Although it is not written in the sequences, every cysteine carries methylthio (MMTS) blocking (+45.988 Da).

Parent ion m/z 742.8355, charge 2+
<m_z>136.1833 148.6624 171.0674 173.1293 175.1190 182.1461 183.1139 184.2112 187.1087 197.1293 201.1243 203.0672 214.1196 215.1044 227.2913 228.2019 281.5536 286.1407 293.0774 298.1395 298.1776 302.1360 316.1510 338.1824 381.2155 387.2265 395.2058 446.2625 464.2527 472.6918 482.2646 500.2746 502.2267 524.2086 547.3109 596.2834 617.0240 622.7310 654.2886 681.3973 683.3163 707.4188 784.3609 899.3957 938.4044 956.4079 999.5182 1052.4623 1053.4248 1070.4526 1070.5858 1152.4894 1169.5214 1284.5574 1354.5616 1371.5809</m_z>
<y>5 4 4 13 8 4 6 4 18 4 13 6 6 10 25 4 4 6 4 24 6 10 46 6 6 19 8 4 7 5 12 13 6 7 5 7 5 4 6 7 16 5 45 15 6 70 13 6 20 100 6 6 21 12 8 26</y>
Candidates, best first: {"ISDVNGDTSNSGYR": 0.99}
PTMs: none
Error: +1.7 ppm
Matched intensity: 72%
Bonds covered: 12 of 13
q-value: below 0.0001
Source protein: Sorting nexin 2A (SNX2A, Q8L5Z7)
Protein's organism: Arabidopsis thaliana
Residues the ladder does not order: N10-S11
Peak identities: 173.1293 -> a2 | 175.1190 -> y1 | 183.1139 -> b2-H2O | 187.1087 -> internal DV-CO | 201.1243 -> b2 | 203.0672 -> internal SD | 214.1196 -> internal VN | 215.1044 -> internal DV | 298.1395 -> b3-H2O | 302.1360 -> internal SDV | 316.1510 -> b3 | 338.1824 -> y2 | 395.2058 -> y3 | 596.2834 -> y5 | 683.3163 -> y6 | 784.3609 -> y7 | 899.3957 -> y8 | 938.4044 -> y9-H2O | 956.4079 -> y9 | 1053.4248 -> y10-NH3 | 1070.4526 -> y10 | 1152.4894 -> y11-NH3 | 1169.5214 -> y11 | 1284.5574 -> y12 | 1354.5616 -> y13-NH3 | 1371.5809 -> y13

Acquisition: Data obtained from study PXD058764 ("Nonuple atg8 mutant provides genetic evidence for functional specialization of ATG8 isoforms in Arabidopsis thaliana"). Organism(s): Arabidopsis thaliana. Recorded for this sample: strain: Col-0; material: seedlings, 7-day-old; extract: streptavidin pull-down of biotinylated proteins, on-bead trypsin digest. Protein digestion was performed with trypsin. Acquired on Orbitrap Exploris 480 with HCD.